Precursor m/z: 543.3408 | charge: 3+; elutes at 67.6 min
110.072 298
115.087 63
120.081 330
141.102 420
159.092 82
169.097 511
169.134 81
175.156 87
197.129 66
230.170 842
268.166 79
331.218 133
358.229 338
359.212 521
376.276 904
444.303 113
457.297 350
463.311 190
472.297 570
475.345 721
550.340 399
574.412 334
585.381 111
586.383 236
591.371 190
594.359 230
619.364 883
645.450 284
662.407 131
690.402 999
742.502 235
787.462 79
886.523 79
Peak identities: 376.276 = y1, 475.345 = y2, 574.412 = y3, 645.450 = y4, 742.502 = y5, 359.212 = b1, 472.297 = b2, 619.364 = b3, 690.402 = b4, 787.462 = b5, 886.523 = b6, 331.218 = a1, 444.303 = a2, 591.371 = a3, 662.407 = a4, 141.102 = int. AP-CO, 169.097 = int. AP, 169.134 = int. PV-CO, 197.129 = int. PV, 268.166 = int. APV, 120.081 = Imm-F, 230.170 = intact tag
Top hit: (+229.16)-ELFAPVPAVVK(+229.16) [99%]
Precursor mass error: -6.7 ppm | Matched intensity: 78% | Bond coverage: 10 of 10 | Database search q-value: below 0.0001 | Source protein: Pericentriolar material 1 protein isoform X1 (pcm1, A0AC58GAP5) | Location: 180-190 | Neutral mass: 1627.001 Da

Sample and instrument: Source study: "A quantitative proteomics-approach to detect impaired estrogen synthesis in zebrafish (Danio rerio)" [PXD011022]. The sample analysed here came from Danio rerio. Zebrafish were exposed for 21 days to the aromatase inhibitor fadrozole at 0, 0.1, 1 and 10 µg/L in a fish short-term reproduction assay to link aromatase inhibition with reproductive effects. Liver and gonad proteomes of each sex were quantified by TMT-6plex, with the dose groups and replicates pooled into one multiplexed run per tissue. Sample conditions: material: testis; time: 21 days exposure. The peptides result from digestion with trypsin. The data come from Q Exactive.